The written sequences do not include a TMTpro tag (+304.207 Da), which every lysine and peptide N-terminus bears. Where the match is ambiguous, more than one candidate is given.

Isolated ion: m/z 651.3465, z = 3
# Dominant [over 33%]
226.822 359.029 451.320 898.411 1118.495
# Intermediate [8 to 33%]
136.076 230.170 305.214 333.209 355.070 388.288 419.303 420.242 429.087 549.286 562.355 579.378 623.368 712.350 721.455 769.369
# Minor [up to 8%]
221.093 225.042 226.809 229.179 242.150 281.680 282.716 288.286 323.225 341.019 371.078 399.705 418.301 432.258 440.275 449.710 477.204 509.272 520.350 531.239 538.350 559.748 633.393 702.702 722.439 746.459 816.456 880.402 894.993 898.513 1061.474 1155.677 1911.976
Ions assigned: 136.08 immonium Y | 221.09 int YG | 242.15 int GLA | 281.68 y2-NH3++ | 305.21 cleaved tag | 420.24 b1 | 451.32 y1 | 549.29 b2 | 562.36 y2-NH3 | 579.38 y2 | 633.39 y3-NH3 | 712.35 b3 | 721.46 y4 | 769.37 b4 | 880.40 b5-H2O | 898.41 b5 | 1061.47 b6 | 1118.50 b7
Suggested sequence: N[Deamidated]EYGEYGLAAQK
Probability correct: 99%
Modifications: deamidation on N1
Bonds covered: 10 of 11
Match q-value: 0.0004

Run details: Digestion enzyme: trypsin. The spectra were recorded on Orbitrap Fusion Lumos.